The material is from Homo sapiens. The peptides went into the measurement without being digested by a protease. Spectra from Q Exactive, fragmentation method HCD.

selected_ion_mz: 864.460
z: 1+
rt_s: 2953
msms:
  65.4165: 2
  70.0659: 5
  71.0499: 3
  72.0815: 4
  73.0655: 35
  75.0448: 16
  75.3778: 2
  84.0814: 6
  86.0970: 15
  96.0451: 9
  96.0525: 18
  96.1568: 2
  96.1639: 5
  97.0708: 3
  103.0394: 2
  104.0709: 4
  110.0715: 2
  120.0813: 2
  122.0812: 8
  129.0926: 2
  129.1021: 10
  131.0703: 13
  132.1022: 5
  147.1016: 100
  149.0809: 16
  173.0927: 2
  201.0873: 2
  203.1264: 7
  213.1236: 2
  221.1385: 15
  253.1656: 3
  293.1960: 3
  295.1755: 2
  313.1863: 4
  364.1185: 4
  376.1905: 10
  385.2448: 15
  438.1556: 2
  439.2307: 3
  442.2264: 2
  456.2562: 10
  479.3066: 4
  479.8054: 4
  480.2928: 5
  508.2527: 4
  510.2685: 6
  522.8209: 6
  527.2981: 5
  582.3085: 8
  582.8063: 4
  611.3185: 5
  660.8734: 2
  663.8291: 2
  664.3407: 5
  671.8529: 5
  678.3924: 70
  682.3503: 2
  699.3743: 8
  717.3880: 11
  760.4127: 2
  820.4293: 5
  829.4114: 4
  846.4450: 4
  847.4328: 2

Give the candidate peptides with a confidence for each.
GEIRATAF
Confidence in the match: 0.98

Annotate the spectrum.
| m/z | ion |
|---|---|
| 678.3924 | y6 |
| 456.2562 | b4 |
| 527.2981 | b5 |
| 699.3743 | b7 |
| 439.2307 | b4-NH3 |
| 510.2685 | b5-NH3 |
| 611.3185 | b6-NH3 |
| 682.3503 | b7-NH3 |
| 846.4450 | parent-H2O |
| 847.4328 | parent-NH3 |
| 86.0970 | imm(L/I) |
| 120.0813 | imm(F) |